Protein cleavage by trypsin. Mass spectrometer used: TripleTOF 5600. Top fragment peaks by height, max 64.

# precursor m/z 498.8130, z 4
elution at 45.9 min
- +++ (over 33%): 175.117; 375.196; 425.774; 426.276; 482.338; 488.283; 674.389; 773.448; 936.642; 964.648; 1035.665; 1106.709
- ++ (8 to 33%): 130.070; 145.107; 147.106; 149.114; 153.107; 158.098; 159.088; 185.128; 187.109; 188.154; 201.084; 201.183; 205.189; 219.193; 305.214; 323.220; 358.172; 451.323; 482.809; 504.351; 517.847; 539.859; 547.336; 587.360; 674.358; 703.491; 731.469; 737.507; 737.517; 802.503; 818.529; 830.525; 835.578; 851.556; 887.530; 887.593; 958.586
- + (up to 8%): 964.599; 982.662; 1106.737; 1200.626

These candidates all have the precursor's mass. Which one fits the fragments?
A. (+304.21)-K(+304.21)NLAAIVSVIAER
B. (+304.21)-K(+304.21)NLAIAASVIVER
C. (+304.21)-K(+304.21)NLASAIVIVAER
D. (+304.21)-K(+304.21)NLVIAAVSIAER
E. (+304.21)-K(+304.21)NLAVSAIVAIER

A ((+304.21)-K(+304.21)NLAAIVSVIAER).

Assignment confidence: confident
Peak labels:
y1	175.117
internal-LA	185.128
cleaved tag	305.214
y3-NH3	358.172
y3	375.196
b2^2+	426.276
y4	488.283
y5	587.360
y6	674.389
b1	737.517
y7	773.448
b2	851.556
a3	936.642
b3	964.648
b4	1035.665
b5	1106.709